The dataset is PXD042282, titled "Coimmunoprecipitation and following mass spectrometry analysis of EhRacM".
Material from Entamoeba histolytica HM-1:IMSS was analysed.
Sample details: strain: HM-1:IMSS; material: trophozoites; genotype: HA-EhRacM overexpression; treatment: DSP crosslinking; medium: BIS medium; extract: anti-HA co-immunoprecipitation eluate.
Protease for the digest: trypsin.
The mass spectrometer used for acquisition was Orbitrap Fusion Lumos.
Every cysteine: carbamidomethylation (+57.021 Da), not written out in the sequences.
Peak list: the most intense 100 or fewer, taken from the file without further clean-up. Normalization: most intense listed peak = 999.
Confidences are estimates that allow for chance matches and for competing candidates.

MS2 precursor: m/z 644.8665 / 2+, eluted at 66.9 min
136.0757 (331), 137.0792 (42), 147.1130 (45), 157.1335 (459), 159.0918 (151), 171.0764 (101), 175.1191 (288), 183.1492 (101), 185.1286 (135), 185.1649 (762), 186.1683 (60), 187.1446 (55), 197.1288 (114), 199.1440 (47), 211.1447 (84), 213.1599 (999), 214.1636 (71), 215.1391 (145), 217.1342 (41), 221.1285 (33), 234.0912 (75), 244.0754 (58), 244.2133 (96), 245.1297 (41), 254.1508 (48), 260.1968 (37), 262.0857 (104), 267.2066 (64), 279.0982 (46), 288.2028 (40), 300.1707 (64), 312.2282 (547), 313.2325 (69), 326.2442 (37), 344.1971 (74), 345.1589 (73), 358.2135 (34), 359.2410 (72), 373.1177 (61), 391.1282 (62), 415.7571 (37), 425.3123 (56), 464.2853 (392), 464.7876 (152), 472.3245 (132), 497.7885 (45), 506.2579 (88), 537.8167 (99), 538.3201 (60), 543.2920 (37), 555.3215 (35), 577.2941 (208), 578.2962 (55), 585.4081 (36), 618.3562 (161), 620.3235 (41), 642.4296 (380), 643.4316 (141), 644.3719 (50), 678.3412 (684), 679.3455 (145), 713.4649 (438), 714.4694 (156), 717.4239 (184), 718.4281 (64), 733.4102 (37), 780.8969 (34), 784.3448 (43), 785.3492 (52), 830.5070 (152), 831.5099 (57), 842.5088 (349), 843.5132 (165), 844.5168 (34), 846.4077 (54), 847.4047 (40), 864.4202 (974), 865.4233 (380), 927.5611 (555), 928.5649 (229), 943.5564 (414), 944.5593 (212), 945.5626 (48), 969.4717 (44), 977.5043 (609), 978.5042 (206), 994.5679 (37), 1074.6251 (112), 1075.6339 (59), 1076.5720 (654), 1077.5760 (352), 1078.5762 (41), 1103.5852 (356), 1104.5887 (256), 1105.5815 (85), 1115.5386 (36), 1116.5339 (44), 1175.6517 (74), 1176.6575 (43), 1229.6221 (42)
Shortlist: {"IVVLWTATTER": 0.99}
Mods: none
Formula: C59H97N15O17
Mass error: -0.2 ppm
Share of listed intensity explained: 47%
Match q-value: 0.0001
Precursor neutral mass: 1287.718 Da
Assignments: 159.0918 (imm. W) | 175.1191 (y1) | 185.1649 (a2) | 186.1683 (a2 isotope) | 199.1440 (int VV) | 213.1599 (b2) | 214.1636 (b2 isotope) | 300.1707 (int LW) | 312.2282 (b3) | 313.2325 (b3 isotope) | 425.3123 (b4) | 506.2579 (y4) | 577.2941 (y5) | 578.2962 (y5 isotope) | 678.3412 (y6) | 679.3455 (y6 isotope) | 846.4077 (y7-H2O) | 847.4047 (y7-H2O isotope) | 864.4202 (y7) | 865.4233 (y7 isotope) | 977.5043 (y8) | 978.5042 (y8 isotope) | 1076.5720 (y9) | 1077.5760 (y9 isotope) | 1078.5762 (y9 2nd isotope) | 1175.6517 (y10) | 1176.6575 (y10 isotope)
Probably co-isolated: AICTEAGLLALR, charge 2, m/z 644.36; its peaks: 185.1286 (b2) | 288.2028 (y2) | 345.1589 (b3) | 359.2410 (y3) | 472.3245 (y4) | 585.4081 (y5) | 642.4296 (y6) | 713.4649 (y7) | 842.5088 (y8) | 943.5564 (y9) | 1103.5852 (y10)